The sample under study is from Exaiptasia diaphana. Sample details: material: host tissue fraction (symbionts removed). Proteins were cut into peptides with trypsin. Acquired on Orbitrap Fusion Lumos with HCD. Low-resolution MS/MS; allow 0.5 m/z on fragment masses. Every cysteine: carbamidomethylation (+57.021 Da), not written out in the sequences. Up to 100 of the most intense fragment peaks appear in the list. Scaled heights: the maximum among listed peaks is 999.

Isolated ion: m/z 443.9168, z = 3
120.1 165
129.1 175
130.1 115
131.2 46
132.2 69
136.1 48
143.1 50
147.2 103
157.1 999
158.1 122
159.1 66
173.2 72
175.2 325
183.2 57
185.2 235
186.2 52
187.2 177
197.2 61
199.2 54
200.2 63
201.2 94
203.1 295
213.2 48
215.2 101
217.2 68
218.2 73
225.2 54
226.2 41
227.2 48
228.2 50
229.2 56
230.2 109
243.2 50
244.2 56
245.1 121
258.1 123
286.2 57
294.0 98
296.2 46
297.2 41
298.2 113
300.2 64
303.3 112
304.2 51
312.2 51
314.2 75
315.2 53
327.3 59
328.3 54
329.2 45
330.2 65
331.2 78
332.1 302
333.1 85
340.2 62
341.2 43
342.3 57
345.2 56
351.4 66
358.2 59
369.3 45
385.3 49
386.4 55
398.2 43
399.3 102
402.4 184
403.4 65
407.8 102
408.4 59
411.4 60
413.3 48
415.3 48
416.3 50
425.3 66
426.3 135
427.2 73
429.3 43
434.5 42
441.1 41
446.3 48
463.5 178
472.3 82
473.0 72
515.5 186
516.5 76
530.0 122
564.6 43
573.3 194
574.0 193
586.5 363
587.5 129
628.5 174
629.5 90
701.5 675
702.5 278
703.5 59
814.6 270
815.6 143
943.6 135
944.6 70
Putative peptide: AISDELDALVKR
ID confidence: confident
Modified residues: none; Chemical formula: C57H100N16O20; Precursor mass error: -1.1 ppm; Share of listed intensity explained: 46%; Bonds covered: 10 of 11; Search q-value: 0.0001; Measured neutral mass: 1328.729 Da; Order not shown by the fragments: A1-I2
Fragment assignments: 175.2 [y1] | 303.3 [y2] | 402.4 [y3] | 515.5 [y4] | 586.5 [y5] | 294.0 [y5²⁺] | 701.5 [y6] | 351.4 [y6²⁺] | 814.6 [y7] | 407.8 [y7²⁺] | 943.6 [y8] | 472.3 [y8²⁺] | 530.0 [y9²⁺] | 573.3 [y10²⁺] | 185.2 [b2] | 385.3 [y3-NH3] | 463.5 [y8-H2O²⁺] | 157.1 [y1-H2O or a2] | 403.4 [y3 isotope] | 516.5 [y4 isotope] | 587.5 [y5 isotope] | 702.5 [y6 isotope] | 815.6 [y7 isotope] | 944.6 [y8 isotope]